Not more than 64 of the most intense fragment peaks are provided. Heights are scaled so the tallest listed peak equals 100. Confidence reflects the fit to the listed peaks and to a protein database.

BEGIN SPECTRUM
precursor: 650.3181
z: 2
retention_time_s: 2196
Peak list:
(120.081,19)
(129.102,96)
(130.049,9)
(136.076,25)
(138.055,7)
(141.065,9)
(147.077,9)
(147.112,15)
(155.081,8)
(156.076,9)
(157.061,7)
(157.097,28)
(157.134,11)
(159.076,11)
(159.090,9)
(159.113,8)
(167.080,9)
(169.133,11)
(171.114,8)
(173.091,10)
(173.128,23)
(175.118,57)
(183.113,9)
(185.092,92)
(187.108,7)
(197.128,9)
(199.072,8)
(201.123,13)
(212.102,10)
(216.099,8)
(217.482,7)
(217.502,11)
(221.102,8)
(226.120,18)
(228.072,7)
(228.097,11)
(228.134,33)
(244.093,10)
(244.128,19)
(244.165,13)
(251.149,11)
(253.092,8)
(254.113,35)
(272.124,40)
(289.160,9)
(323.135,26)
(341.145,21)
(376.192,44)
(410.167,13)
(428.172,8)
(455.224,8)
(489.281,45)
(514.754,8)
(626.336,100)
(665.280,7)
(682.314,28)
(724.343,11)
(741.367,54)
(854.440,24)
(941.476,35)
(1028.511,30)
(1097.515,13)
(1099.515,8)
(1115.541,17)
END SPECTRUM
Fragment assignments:
626.336: y5
185.092: b2
175.118: y1
741.367: y6
489.281: y4
376.192: y3
272.124: b3
941.476: y8
254.113: b3-H2O
1028.511: y9
157.097: a2
854.440: y7
173.128: int. SL-CO
341.145: b4-H2O
244.128: a3
1115.541: y10
201.123: int. SL
1097.515: y10-H2O
251.149: int. HL
724.343: y6-NH3
159.076: int. AS
141.065: int. AS-H2O
289.160: y2
167.080: b2-H2O
183.113: int. SL-H2O
253.092: int. DH
428.172: b5-H2O
514.754: y9++
Suggested sequence: (+42.01)-AASSSLDHLSNR [99%]
Modifications: acetylation on the N-terminus | Molecular formula: C52H86N18O21 | Precursor mass error: +0.1 ppm | Matched intensity: 60% | Measured neutral mass: 1298.622 Da | Residues whose order the peaks leave open: A1-A2

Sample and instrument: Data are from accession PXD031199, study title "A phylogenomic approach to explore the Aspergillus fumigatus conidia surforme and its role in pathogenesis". Recorded for this sample: material: conidial surface peptides (trypsin shaving); medium: potato dextrose agar. Proteins were digested with trypsin. Instrument = Q Exactive HF.